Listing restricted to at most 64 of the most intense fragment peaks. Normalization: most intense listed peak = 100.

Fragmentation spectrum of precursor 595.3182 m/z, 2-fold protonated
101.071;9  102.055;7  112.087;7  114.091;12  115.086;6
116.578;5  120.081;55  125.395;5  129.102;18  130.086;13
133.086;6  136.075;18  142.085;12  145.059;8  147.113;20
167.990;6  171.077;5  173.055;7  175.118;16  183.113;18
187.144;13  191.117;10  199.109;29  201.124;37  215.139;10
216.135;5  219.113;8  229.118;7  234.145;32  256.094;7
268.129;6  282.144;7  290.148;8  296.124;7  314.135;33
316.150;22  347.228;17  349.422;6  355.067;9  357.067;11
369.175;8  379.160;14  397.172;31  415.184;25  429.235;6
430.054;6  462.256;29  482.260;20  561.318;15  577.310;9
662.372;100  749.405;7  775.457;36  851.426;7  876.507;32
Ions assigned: 662.372 is y6+, 201.124 is int TV, 775.457 is y7+, 314.135 is b3+, 876.507 is y8+, 234.145 is y2+, 397.172 is b4-H2O+, 462.256 is y4+, 199.109 is b2+, 415.184 is b4+, 316.150 is int TVD, 147.113 is y1+, 183.113 is int TV-H2O, 129.102 is y1-H2O+, 347.228 is y3+, 561.318 is y5+, 187.144 is int TI-CO, 130.086 is y1-NH3+, 114.091 is a1+, 142.085 is b1+, 215.139 is int TI, 145.059 is int GD-CO, 173.055 is int GD, 296.124 is b3-H2O+, 229.118 is int DL, 429.235 is int ITVD, 216.135 is y2-H2O+
Matches: {"(fo)-IGDTITVDLSK": "90%"}
Modified residues: formylation on the N-terminus
Mass error: -1.6 ppm
Matched intensity: 67%
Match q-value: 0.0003
Protein: D-lactate dehydrogenase [cytochrome] 1, mitochondrial (DLD1, P32891)
Location: 195-205
Protein's organism: Saccharomyces cerevisiae

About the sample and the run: The sample originates from Saccharomyces cerevisiae. Experimental condition: material: mitochondria. Digestion enzyme: trypsin. MS/MS acquired on Orbitrap Exploris 480.